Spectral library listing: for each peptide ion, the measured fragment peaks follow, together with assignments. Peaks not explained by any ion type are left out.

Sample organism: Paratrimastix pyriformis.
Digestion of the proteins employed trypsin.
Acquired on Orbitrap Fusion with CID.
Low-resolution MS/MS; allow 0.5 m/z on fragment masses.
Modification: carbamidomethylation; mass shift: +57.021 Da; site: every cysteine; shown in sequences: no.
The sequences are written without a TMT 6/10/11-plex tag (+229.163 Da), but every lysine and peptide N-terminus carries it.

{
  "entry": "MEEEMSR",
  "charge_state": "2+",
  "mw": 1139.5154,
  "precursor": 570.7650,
  "masses": [748.28,561.73,393.11,619.20,879.36,522.26,490.33,651.28,966.48,245.23,780.28,175.11,361.22,462.17,333.14,948.31,504.23,472.26,523.22],
  "heights": [100,99,98,61,49,46,40,39,37,26,20,13,11,9,9,9,7,7,6],
  "annotation": ["b4","prec-H2O²⁺","y3","b3","b5","y4","b2","y5","b6","y2-NH3","y6","y1","b1","a2","a1","b6-H2O","y4-H2O","b2-H2O","y4+i"]
}
Confidence in the match: 99%